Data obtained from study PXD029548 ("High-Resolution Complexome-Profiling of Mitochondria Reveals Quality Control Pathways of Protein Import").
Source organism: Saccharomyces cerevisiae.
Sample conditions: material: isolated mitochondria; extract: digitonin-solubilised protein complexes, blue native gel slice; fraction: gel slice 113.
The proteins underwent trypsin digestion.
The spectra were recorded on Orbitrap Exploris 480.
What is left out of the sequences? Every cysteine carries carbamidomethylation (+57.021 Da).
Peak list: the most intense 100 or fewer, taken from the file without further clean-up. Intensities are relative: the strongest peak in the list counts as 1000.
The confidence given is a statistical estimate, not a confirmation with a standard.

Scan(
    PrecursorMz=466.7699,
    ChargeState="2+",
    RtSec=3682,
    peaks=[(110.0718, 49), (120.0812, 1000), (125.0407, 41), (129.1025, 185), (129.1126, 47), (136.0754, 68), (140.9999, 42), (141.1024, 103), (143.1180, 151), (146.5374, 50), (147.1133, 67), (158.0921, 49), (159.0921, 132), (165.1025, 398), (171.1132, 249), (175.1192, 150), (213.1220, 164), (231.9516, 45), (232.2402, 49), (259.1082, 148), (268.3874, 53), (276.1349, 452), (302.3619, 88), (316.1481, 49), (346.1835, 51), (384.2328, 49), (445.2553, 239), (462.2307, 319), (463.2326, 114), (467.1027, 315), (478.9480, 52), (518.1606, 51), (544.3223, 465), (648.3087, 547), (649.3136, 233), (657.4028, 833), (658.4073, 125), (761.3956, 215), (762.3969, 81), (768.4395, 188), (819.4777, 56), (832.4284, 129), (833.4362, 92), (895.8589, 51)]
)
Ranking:
1) FQIVVNGR - near certain, 99%
PTMs: none
Elemental formula: C42H69N13O11
Monoisotopic mass: 931.5240 Da
Error: +1.4 ppm
Cleavages seen: 5 of 7
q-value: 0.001
Protein's organism: Saccharomyces cerevisiae
Observed mass: 931.525 Da
Stretches of unproven order: F1-Q2, N6-G7
Interpreted peaks:
| m/z | ion |
|---|---|
| 120.0812 | imm. F |
| 129.1126 | imm. R |
| 158.0921 | y1-NH3 |
| 175.1192 | y1 |
| 259.1082 | b2-NH3 |
| 276.1349 | b2 |
| 346.1835 | y3 |
| 445.2553 | y4 |
| 544.3223 | y5 |
| 657.4028 | y6 |
| 658.4073 | y6 isotope |
| 768.4395 | y7-NH3 |